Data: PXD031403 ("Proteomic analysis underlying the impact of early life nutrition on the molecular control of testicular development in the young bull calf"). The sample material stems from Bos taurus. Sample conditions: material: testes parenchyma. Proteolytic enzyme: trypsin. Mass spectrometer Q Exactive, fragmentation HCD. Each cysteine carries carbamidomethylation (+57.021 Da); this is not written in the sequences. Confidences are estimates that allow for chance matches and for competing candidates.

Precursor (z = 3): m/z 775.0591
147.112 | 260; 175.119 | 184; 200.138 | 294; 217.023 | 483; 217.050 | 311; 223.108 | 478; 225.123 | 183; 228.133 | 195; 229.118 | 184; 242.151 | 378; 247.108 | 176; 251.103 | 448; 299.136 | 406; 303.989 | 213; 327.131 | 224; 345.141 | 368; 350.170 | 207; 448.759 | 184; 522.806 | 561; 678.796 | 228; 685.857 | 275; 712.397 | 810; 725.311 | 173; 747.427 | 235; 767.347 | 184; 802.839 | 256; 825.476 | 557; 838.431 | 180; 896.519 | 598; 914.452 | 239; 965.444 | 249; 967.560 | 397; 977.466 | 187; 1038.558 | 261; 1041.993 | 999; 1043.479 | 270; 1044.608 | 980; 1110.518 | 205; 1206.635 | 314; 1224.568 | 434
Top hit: SYVM[Oxidation]DIKDSTEAAAITEHVVK (90%)
Modifications: oxidation on M4
Monoisotopic mass: 2322.1413 Da
Intensity explained: 32%
Bond coverage: 8 of 20
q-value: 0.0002
Species: Bos taurus
Precursor neutral mass: 2322.155 Da
Order not shown by the fragments: S1-Y2, M4-I6, K7-A12, T16-V20
Interpreted peaks:
| m/z | ion |
|---|---|
| 147.112 | y1 +K |
| 712.397 | y6 |
| 825.476 | y7 +I |
| 896.519 | y8 +A |
| 448.759 | y8++ |
| 967.560 | y9 +A |
| 251.103 | b2 +SY |
| 350.170 | b3 +V |
| 725.311 | b6 +M[Oxidation]DI |
| 678.796 | b12++ |
| 223.108 | a2 |